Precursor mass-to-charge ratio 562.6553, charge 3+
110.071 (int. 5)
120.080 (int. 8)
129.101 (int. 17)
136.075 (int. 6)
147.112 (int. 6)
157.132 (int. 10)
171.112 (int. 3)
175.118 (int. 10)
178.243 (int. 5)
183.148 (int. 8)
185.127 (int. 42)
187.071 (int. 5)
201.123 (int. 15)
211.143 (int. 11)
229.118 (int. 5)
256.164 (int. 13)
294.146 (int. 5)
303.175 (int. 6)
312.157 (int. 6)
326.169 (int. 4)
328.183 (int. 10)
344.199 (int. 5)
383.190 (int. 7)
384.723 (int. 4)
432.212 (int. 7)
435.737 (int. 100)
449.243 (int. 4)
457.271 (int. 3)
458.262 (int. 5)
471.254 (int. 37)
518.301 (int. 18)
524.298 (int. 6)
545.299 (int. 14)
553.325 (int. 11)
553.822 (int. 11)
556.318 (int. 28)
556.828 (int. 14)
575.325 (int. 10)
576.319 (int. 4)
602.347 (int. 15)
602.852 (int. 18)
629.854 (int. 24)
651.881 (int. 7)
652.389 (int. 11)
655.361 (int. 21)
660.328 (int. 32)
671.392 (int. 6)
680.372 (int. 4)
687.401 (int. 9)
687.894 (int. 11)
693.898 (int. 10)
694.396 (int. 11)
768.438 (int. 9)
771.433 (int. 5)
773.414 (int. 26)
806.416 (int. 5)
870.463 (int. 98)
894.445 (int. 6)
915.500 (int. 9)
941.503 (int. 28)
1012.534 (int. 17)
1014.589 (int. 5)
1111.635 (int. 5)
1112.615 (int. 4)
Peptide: DAIKFPVFIHSQKR
Assignment confidence: confident, 99%
Molecular formula: C79H124N22O19; Calculated monoisotopic mass: 1684.9413 Da; Error: +1.6 ppm; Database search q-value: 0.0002
Ion assignments: 556.318 is y9 2+, 629.854 is y10 2+, 655.361 is y5, 518.301 is y4, 694.396 is y11 2+ 13C, 693.898 is y11 2+, 575.325 is b5, 175.118 is y1, 328.183 is y5 2+, 768.438 is y6, 915.500 is y7, 120.080 is immonium F, 458.262 is y7 2+, 771.433 is b7, 1111.635 is y9, 1014.589 is y8, 187.071 is b2, 110.071 is immonium H, 576.319 is b10-NH3 2+, 384.723 is y6 2+
Looks chimeric with: LAAPLDLEQR, charge 2, m/z 563.32; its peaks: 185.127 is b2, 256.164 is b3, 303.175 is y2, 545.299 is y4, 660.328 is y5, 773.414 is y6, 870.463 is y7, 941.503 is y8, 1012.534 is y9

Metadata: The sample: organism: Saccharomyces cerevisiae. Peptides were generated by digestion with trypsin. How were the ions fragmented? By HCD.